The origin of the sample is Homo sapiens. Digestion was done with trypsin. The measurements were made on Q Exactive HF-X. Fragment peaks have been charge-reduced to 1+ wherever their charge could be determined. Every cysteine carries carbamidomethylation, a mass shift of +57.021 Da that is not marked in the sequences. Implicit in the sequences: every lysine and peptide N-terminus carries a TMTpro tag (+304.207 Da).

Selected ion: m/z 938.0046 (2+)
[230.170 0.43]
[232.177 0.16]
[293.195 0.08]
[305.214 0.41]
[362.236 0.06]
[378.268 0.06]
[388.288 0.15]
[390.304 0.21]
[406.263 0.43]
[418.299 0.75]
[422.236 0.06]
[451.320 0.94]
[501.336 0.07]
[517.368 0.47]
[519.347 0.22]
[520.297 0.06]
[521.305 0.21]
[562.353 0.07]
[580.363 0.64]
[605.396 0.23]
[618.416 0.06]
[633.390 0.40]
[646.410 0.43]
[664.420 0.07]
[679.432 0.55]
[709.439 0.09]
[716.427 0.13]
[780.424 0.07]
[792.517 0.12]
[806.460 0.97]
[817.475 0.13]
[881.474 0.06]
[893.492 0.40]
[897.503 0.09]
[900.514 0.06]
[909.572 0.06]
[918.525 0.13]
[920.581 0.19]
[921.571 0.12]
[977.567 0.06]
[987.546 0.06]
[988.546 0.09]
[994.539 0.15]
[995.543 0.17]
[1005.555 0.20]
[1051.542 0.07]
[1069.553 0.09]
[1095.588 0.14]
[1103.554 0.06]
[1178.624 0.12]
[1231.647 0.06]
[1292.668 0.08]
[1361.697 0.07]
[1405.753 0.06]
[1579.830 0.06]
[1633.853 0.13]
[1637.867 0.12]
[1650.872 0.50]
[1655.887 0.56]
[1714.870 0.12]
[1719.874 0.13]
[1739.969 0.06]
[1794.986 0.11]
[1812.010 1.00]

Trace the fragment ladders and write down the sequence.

The precursor ion at m/z 938.0046 carries charge 2+, so its neutral mass is 1873.995 Da.

y series, C-terminal end first, starting from the mass of water plus a proton (19.018):
y1 451.320: +432.302 = K(+304.21)
y2 580.363: +129.043 = E
y4 806.460: +226.097 = perhaps E + P (order unknown)
y5 893.492: +87.032 = S
y6 994.539: +101.047 = T
y7 1095.588: +101.049 = T
Gap from the last y ion to MH+: 779.41 = a gap that this step does not resolve

b series, read from the N-terminus, starting from a proton (1.007):
b1 406.263: +405.256 = T with the terminal +304.21
b2 519.347: +113.084 = L/I
b3 633.390: +114.043 = N
b4 780.424: +147.034 = M(+15.99)
b5 881.474: +101.050 = T
b7 1069.553: +188.079 = perhaps G + M, or S + T (order unknown)

From these steps alone: TLNM[Oxidation]TTS{226.097}EK. Leu and Ile weigh the same, so both are written L.

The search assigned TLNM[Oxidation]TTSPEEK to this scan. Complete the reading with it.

PE weighs 226.095, for the gap of 226.097.
Whole peptide: calculated 1873.995 Da, measured 1873.995.

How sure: confident
Annotated peaks: 305.21: cleaved tag, 378.27: a1, 406.26: b1, 451.32: y1, 501.34: b2-H2O, 519.35: b2, 562.35: y2-H2O, 580.36: y2, 605.40: a3, 633.39: b3, 716.43: b4-CH4SO, 780.42: b4, 806.46: y4, 817.48: b5-CH4SO, 881.47: b5, 893.49: y5, 918.53: b6-CH4SO, 994.54: y6, 995.54: y6 isotope, 1005.56: b7-CH4SO, 1051.54: b7-H2O, 1069.55: b7, 1095.59: y7, 1178.62: y8-CH4SO, 1231.65: b9-CH4SO, 1292.67: y9-CH4SO, 1405.75: y10-CH4SO